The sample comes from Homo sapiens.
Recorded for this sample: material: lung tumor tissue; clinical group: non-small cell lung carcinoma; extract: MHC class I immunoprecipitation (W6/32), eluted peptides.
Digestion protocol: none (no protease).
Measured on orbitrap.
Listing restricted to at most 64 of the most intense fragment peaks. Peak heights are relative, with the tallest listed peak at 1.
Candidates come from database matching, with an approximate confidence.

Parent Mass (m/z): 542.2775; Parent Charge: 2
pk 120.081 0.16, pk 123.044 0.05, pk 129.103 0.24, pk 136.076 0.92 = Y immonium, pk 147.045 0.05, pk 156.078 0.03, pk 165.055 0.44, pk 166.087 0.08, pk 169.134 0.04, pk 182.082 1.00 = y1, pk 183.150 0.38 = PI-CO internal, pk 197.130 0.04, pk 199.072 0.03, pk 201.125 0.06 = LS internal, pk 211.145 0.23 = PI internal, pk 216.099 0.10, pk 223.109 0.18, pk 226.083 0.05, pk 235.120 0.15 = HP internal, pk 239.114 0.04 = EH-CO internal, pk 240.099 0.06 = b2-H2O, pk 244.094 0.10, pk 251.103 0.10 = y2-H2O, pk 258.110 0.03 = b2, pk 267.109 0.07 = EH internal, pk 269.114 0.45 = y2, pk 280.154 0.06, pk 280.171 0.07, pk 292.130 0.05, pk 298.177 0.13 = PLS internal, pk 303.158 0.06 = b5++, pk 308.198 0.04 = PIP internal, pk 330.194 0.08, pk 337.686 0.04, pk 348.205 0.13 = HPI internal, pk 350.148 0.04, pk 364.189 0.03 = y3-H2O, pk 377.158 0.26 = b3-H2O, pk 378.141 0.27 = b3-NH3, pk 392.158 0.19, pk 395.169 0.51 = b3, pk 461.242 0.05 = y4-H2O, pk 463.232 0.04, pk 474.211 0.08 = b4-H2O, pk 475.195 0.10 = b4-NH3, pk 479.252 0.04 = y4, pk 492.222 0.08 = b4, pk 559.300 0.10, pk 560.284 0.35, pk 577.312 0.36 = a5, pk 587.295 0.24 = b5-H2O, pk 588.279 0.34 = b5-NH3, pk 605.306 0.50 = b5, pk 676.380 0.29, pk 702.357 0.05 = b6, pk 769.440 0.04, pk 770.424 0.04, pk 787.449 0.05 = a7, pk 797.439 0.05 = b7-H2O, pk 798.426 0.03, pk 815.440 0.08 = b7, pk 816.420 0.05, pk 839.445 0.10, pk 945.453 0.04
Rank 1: QEHPIPLSY (99%)
Chemical formula: C50H74N12O15
Theoretical neutral mass: 1082.5397 Da
Share of listed intensity explained: 68%
Species: Homo sapiens
Order taken from the database: Q1-E2